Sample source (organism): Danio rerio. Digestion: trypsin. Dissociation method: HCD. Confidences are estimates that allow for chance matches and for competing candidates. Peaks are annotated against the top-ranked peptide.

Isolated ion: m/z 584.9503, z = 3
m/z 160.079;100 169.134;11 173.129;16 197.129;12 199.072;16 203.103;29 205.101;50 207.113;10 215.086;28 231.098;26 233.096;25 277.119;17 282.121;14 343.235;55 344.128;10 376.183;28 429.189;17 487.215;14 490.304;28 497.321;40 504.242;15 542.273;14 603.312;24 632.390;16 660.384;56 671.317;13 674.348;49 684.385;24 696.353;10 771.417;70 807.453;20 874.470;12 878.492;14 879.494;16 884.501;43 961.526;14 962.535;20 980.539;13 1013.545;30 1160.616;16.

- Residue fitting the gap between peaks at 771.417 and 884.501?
  Gap 113.084: leucine or isoleucine (L/I), residue mass 113.084.

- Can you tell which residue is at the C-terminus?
  The residue is lysine (K).

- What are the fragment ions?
  y_3 +PVK: 343.235
y_4 +F: 490.304
y_6 +GH: 684.385
y_7 +S: 771.417
y_8 +I: 884.501
y_9 +E: 1013.545
y_10 +F: 1160.616
y_13²⁺ +SGS: 696.353
b_2 +MT: 233.096
b_2-H2O: 215.086
b_3-H2O: 344.128
a_2: 205.101
int(SGH): 282.121
int(SGHF): 429.189

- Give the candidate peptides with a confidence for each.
  MTESGSFEISGHFPVK
Probability: 99%
Further peaks fit a co-eluting peptide: RVIQYFATVAVQGGDK/3 at m/z 584.65, with y_4 376.183, b_4 497.321, y_5 504.242, y_6 603.312, b_5 660.384, y_7 674.348, b_6 807.453, y_9 874.470, b_7 878.492